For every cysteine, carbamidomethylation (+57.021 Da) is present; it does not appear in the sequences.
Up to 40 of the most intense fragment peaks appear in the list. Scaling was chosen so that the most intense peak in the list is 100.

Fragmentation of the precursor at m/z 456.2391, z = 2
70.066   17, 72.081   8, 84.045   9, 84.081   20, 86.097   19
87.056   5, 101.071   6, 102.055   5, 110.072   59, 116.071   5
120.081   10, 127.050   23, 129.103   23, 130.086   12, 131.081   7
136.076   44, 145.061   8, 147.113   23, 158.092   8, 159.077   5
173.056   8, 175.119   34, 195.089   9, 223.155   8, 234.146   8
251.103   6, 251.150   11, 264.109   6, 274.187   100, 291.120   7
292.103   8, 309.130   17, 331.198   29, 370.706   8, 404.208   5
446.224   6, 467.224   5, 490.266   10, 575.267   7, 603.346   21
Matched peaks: 175.119 y1 +R, 274.187 y2 +V, 490.266 y4 +TD, 603.346 y5 +L, 370.706 y6^2 +H, 309.130 b3 +NGH, 158.092 y1-NH3, 291.120 b3-H2O, 292.103 b3-NH3, 404.208 b4-H2O, 87.056 a1, 195.089 int GH, 223.155 int HL-CO, 251.150 int HL, 467.224 int HLTD, 72.081 imm(V), 86.097 imm(L/I), 110.072 imm(H)
What it could be:
1. NGHLTDVR	99%
Modifications: none
Calculated monoisotopic mass: 910.4621 Da
Precursor mass error: +1.7 ppm
Explained intensity: 55%
Backbone bonds with an ion: 5 of 7
From protein: NADH dehydrogenase [ubiquinone] 1 alpha subcomplex subunit 6 (nuo-3, O18236)
Location: 73-80
Taxon: Caenorhabditis elegans

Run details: Organisms in this study: Caenorhabditis elegans and Homo sapiens. Enzyme used for proteolysis: trypsin. Fragment spectra were generated by HCD and measured on Q Exactive HF.